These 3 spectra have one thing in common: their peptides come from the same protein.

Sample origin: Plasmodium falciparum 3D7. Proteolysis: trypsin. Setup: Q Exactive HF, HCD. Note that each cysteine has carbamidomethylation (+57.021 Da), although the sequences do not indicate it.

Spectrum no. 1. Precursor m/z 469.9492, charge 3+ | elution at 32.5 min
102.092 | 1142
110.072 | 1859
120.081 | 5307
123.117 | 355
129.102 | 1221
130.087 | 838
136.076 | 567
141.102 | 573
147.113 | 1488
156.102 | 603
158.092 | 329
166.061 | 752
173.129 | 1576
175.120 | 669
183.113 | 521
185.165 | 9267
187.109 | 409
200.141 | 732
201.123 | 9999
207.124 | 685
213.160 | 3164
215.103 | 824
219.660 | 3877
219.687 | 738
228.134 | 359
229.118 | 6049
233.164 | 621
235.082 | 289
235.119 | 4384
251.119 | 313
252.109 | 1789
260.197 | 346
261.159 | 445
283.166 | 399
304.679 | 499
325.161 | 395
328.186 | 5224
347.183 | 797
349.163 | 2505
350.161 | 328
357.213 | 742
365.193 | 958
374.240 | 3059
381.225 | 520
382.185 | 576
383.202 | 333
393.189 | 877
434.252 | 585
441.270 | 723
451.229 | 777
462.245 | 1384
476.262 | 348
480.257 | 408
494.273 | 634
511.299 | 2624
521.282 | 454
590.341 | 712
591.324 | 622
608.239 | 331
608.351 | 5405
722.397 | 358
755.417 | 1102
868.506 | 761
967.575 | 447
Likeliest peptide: IVDIVLFPHNLK (99%)
Identified fragments:
* 110.072 = Imm-H
* 120.081 = Imm-F
* 129.102 = y1-H2O
* 130.087 = y1-NH3
* 147.113 = y1
* 185.165 = a2
* 187.109 = int VD-CO
* 200.141 = int NL-CO
* 201.123 = int DI-CO
* 207.124 = int PH-CO
* 213.160 = b2
* 215.103 = int VD
* 228.134 = int NL
* 229.118 = int DI
* 233.164 = int LF-CO
* 235.119 = int PH
* 252.109 = int HN
* 260.197 = y2
* 261.159 = int LF
* 304.679 = y5^2+
* 328.186 = b3
* 349.163 = int PHN
* 357.213 = y3-NH3
* 365.193 = int HNL
* 374.240 = y3
* 382.185 = int FPH
* 441.270 = b4
* 462.245 = int PHNL
* 494.273 = y4-NH3
* 511.299 = y4
* 591.324 = y5-NH3
* 608.351 = y5
* 755.417 = y6
* 868.506 = y7
* 967.575 = y8

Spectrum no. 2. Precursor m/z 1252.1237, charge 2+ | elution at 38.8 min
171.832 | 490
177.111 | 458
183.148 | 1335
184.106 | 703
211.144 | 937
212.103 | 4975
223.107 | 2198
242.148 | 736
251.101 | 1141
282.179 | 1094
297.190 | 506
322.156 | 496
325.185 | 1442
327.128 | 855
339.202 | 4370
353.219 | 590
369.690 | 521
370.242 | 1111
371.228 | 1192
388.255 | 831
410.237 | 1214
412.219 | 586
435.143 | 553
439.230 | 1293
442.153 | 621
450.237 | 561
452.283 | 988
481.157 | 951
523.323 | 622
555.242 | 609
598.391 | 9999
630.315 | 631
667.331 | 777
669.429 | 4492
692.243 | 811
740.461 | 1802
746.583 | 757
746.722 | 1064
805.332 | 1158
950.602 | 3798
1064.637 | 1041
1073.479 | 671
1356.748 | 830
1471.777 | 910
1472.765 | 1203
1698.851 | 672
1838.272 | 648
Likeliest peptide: SYDDPNINLDEYNPLAAPIQIK (99%)
Identified fragments:
* 183.148 = int PL-CO
* 184.106 = int PN-CO
* 211.144 = int PL
* 212.103 = int PN
* 223.107 = a2
* 242.148 = int IQ
* 251.101 = b2
* 282.179 = int PLA
* 325.185 = int PNI
* 327.128 = int DPN
* 339.202 = int PIQ
* 353.219 = int PLAA
* 370.242 = y3-H2O
* 371.228 = y3-NH3
* 388.255 = y3
* 410.237 = int APIQ
* 439.230 = int PNIN
* 442.153 = int DDPN
* 452.283 = int PIQI
* 481.157 = b4
* 598.391 = y5
* 669.429 = y6
* 692.243 = b6
* 740.461 = y7
* 805.332 = b7
* 950.602 = y9
* 1064.637 = y10
* 1356.748 = y12
* 1471.777 = y13

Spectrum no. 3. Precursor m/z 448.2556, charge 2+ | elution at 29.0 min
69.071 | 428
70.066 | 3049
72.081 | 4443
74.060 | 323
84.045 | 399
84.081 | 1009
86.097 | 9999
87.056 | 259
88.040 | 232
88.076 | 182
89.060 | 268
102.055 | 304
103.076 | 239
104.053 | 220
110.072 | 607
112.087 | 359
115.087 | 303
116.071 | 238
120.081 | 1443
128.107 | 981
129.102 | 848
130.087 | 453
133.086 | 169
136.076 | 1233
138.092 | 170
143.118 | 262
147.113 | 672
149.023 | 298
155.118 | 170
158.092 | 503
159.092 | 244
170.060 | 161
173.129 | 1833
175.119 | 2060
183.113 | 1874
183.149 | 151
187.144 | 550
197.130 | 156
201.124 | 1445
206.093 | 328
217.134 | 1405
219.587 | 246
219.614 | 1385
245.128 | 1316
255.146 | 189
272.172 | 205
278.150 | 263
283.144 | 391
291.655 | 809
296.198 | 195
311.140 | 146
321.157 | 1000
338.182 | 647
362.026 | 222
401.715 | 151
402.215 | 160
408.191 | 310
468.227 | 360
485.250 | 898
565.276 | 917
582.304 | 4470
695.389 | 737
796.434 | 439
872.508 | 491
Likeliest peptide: VTIPFYR (99%)
Identified fragments:
* 70.066 = Imm-P
* 72.081 = Imm-V
* 74.060 = Imm-T
* 86.097 = Imm-L/I
* 112.087 = Imm-R-NH3
* 120.081 = Imm-F
* 136.076 = Imm-Y
* 158.092 = y1-NH3
* 173.129 = a2
* 175.119 = y1
* 183.113 = b2-H2O
* 201.124 = b2
* 217.134 = int PF-CO
* 245.128 = int PF
* 283.144 = y4-NH3^2+
* 291.655 = y4^2+
* 296.198 = b3-H2O
* 311.140 = int FY
* 321.157 = y2-NH3
* 338.182 = y2
* 408.191 = int PFY
* 468.227 = y3-NH3
* 485.250 = y3
* 565.276 = y4-NH3
* 582.304 = y4
* 695.389 = y5
* 796.434 = y6

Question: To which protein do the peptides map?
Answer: Phenylalanine--tRNA ligase beta subunit (PF3D7_1104000, Q8IIW2).

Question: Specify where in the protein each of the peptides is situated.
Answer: VTIPFYR (350-356), SYDDPNINLDEYNPLAAPIQIK (431-452), IVDIVLFPHNLK (575-586).

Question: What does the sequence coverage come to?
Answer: 7% of the protein: 41 of 623 residues.